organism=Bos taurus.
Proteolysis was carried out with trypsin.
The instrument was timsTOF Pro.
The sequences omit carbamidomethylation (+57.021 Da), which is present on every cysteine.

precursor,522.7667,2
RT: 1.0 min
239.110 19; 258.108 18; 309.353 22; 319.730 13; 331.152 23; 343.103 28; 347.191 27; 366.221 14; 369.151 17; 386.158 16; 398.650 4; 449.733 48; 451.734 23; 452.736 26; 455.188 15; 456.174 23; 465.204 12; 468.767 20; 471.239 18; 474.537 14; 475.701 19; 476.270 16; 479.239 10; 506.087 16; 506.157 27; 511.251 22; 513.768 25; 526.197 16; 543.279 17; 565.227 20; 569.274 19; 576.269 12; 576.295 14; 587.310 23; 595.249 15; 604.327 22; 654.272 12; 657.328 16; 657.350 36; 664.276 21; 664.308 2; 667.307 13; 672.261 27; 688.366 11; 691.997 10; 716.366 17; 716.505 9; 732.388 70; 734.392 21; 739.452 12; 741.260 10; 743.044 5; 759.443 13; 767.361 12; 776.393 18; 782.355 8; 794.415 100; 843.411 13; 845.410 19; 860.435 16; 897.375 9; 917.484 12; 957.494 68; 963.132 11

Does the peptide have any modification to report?
No modification to report.

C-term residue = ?
K (lysine).

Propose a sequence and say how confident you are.
SPQQQESLK
P(correct): 0.99

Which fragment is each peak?
732.39 y6; 957.49 y8; 513.77 p-H2O^2+; 587.31 y5-NH3; 604.33 y5; 569.27 b5; 476.27 y4; 860.44 y7; 843.41 y7-NH3

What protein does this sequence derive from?
BAG family molecular chaperone regulator 2 (BAG2, Q3ZBG5), residues 103 to 111.